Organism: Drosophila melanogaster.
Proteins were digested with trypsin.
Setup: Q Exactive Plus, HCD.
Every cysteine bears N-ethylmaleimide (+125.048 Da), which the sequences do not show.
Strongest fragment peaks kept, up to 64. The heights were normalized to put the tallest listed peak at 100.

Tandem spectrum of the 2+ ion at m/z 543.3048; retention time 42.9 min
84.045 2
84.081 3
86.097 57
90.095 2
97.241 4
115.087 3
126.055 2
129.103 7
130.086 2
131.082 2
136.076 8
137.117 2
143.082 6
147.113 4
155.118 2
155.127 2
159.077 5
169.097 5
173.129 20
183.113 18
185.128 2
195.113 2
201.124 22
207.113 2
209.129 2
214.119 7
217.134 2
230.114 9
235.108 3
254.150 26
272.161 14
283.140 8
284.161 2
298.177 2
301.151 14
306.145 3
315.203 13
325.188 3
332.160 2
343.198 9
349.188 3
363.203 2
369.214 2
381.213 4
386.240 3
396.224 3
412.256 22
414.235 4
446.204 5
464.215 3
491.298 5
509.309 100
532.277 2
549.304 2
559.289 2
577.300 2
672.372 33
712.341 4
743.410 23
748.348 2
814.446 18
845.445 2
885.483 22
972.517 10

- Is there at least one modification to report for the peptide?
  No, none to report.

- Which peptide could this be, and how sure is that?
  LSAAAYPPPAK (prob. 99%)

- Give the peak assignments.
  - 84.08: imm K-NH3
- 86.10: imm L/I
- 115.09: int. AA-CO
- 129.10: y1-H2O
- 130.09: y1-NH3
- 131.08: int. SA-CO
- 136.08: imm Y
- 143.08: int. AA
- 147.11: y1
- 159.08: int. SA
- 169.10: int. PA
- 173.13: a2
- 183.11: b2-H2O
- 195.11: int. PP
- 201.12: b2
- 207.11: int. AY-CO
- 214.12: int. AAA
- 230.11: int. SAA
- 235.11: int. AY
- 254.15: b3-H2O
- 272.16: b3
- 298.18: y3-NH3
- 301.15: int. SAAA
- 306.15: int. AAY
- 315.20: y3
- 325.19: b4-H2O
- 332.16: int. AYP
- 343.20: b4
- 363.20: int. PPPA
- 386.24: a5
- 396.22: b5-H2O
- 412.26: y4
- 414.24: b5
- 509.31: y5
- 549.30: a6
- 559.29: b6-H2O
- 577.30: b6
- 672.37: y6
- 743.41: y7
- 814.45: y8
- 885.48: y9
- 972.52: y10

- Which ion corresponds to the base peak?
  What appears at m/z 509.309 is y5, namely the last 5 residues (PPPAK), charge 1+.

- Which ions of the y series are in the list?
  y1, y3, y4, y5, y6, y7, y8, y9 and y10.

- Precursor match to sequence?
  The calculated m/z comes out at 543.3031, for an error of +3.1 ppm.